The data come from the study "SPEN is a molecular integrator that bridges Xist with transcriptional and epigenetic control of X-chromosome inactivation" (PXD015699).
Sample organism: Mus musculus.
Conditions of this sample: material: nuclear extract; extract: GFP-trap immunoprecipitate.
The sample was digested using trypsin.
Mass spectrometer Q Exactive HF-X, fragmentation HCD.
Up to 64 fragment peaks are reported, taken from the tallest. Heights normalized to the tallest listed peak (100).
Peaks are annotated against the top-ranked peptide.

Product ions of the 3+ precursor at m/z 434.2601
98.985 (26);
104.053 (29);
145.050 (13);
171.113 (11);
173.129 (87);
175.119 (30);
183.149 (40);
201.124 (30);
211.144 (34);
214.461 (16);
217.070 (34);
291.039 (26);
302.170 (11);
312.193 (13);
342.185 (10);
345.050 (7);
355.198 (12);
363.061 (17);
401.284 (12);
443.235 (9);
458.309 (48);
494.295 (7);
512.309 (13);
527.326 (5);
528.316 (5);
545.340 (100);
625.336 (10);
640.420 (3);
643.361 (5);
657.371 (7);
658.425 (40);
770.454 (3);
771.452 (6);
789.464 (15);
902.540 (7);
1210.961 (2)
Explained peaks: 104.053 Imm-M, 171.113 int. GI, 173.129 a2, 175.119 y1, 183.149 int. PL-CO, 201.124 b2, 211.144 int. PL, 302.170 b3, 312.193 int. ITP, 342.185 int. PLM, 401.284 y3, 443.235 int. TPLM, 458.309 y4, 494.295 b5-H2O, 512.309 b5, 527.326 y5-H2O, 528.316 y5-NH3, 545.340 y5, 625.336 b6-H2O, 640.420 y6-H2O, 658.425 y6, 771.452 y7-H2O, 789.464 y7, 902.540 y8
Proposed sequence: SITPLMLSGIIR (secure)
Monoisotopic mass: 1299.7584 Da; Matched intensity: 77%; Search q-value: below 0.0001; Protein's organism: Mus musculus; Measured neutral mass: 1299.758 Da; Residues the ladder does not order: S1-I2